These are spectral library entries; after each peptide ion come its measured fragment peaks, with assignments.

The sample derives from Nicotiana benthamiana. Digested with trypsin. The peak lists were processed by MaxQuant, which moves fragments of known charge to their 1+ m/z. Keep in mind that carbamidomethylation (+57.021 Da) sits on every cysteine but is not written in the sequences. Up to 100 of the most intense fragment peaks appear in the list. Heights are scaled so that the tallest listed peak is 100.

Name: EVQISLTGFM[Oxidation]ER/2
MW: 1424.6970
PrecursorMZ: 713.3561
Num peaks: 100
101.071 34 immonium Q
102.055 4 a1
110.071 4
120.081 39 immonium F
129.066 6
129.102 8
136.076 14
147.113 5
173.128 11
175.119 14 y1
178.086 14
183.113 12
187.107 6
187.144 4
197.128 7
199.180 12
201.087 5
201.123 30 a2
205.097 4
211.107 16 b2-H2O
214.155 10
215.139 5
227.175 13
228.134 9
229.118 11 b2
235.107 4
242.150 8
243.134 5
245.092 9
263.102 5
268.165 4
286.139 3
311.171 8
314.169 3
316.149 4
320.124 49
329.194 27
339.166 51 b3-H2O
357.177 44 b3
360.119 4
378.129 31
405.213 11
407.229 6
424.255 4
431.158 3
433.208 4
451.197 3 y3
452.220 3
457.251 11
470.261 4 b4
487.214 4
521.273 4
536.239 3
539.282 8 b5-H2O
590.290 24 y10-H2O++
598.263 4 y4
599.294 5 y10++
600.296 6
604.322 6
605.323 16
637.285 5
655.286 32 y5
675.357 16
676.360 40
692.335 19 y6-CH4SO
750.369 6
756.333 47 y6
774.427 4
775.427 18
786.353 4
805.418 14 y7-CH4SO
842.378 6
843.375 12
851.415 9
861.458 11
862.459 25
863.462 31
869.417 31 y7
892.451 48 y8-CH4SO
899.400 17
900.402 36
938.441 8 y8-H2O
956.449 100 y8
973.494 6
990.498 5
991.502 16
992.504 29
1005.536 23 y9-CH4SO
1047.470 16
1049.479 8
1069.534 40 y9
1105.589 7
1113.477 7
1115.587 4
1133.591 6 y10-CH4SO
1162.494 10
1197.589 14 y10
1219.510 5
1277.637 5
1708.955 5
Match confidence: almost certain, 99%

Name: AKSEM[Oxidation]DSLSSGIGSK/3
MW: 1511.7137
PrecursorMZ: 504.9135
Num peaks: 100
101.071 3
102.055 4 immonium E
110.071 12
112.087 2
120.081 5
129.102 27 y1-H2O
130.086 7 y1-NH3
136.076 10
143.118 3
147.066 2
147.076 2
147.113 13 y1
149.045 14
151.042 3
157.133 3
158.092 3
167.055 5
171.077 3
173.128 8
175.071 2
175.119 15
183.113 3 b2-NH3
185.129 2
185.165 3
187.108 3
187.144 2
189.087 2
193.097 9
200.139 5 b2
201.123 6
204.134 4
209.103 3
215.114 2
215.139 2
217.082 2
221.092 3
229.118 4
232.140 3
234.145 3 y2
246.182 3
261.154 4
272.172 7
274.119 3
274.187 3
281.050 8
283.048 9
291.167 8 y3
299.061 19
301.058 13
328.963 2
343.015 2
344.145 2
346.975 3
358.190 2
361.024 4
384.709 8
390.212 3
395.697 2
400.984 6
409.230 2
415.036 5
415.183 3
418.996 3
425.702 3
439.741 2
461.272 7 y5
480.267 8
486.266 2
487.263 4
495.257 4
548.303 13 y6
552.277 2
560.314 3
593.352 3
599.320 2
604.293 2
615.376 4
617.324 3 y7-H2O
631.352 4
635.335 33 y7
664.392 2
678.276 3 b6
691.326 12
715.374 5
747.294 5 b7-H2O
748.419 4 y8
762.331 5
765.308 15 b7
779.415 4
790.393 4
800.461 3
862.399 2
894.441 5
911.466 3
943.510 14
949.466 3
990.507 6
1007.514 100
1074.062 5
1248.085 22
Match confidence: almost certain, 99%